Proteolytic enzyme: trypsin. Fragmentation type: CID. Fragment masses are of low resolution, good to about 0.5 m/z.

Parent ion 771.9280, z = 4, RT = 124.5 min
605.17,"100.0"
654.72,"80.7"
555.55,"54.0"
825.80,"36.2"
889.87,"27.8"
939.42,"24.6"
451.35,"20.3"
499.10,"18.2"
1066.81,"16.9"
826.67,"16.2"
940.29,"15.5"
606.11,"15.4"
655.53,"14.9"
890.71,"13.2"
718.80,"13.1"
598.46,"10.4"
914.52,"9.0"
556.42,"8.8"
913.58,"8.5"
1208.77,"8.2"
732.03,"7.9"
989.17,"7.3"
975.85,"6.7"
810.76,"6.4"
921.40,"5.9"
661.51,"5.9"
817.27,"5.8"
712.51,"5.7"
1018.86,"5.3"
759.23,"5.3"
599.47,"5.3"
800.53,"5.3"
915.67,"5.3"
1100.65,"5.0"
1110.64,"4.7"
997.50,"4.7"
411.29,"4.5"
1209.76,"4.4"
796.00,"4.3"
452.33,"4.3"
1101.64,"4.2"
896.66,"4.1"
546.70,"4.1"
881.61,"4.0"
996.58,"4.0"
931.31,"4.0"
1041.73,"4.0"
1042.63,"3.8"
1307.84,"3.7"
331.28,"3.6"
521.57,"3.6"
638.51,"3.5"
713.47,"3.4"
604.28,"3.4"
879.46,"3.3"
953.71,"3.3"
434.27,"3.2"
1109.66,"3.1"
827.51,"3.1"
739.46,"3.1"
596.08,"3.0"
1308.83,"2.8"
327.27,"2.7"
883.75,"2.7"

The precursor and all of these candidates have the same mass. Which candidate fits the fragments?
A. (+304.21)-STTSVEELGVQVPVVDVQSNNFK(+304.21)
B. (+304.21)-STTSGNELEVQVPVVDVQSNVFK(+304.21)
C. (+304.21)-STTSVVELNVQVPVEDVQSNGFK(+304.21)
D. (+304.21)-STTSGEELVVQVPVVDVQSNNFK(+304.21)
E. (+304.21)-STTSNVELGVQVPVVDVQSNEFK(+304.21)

(+304.21)-STTSGEELVVQVPVVDVQSNNFK(+304.21), candidate D. Number of matched b and y ions: 12 for A, 4 for B, 6 for C, 14 for D and 3 for E.

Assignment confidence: high
Fragment annotation:
- b9^2, 605.17
- b10^2, 654.72
- b8^2, 555.55
- y12^2, 825.80
- y13^2, 889.87
- y14^2, 939.42
- y1, 451.35
- b7^2, 499.10
- b11^2, 718.80
- y2, 598.46
- y5, 913.58
- b9, 1208.77
- y3, 712.51
- y2 13C, 599.47
- b9 13C, 1209.76
- y1 13C, 452.33
- b7, 996.58
- y6, 1041.73
- b10, 1307.84
- y3 13C, 713.47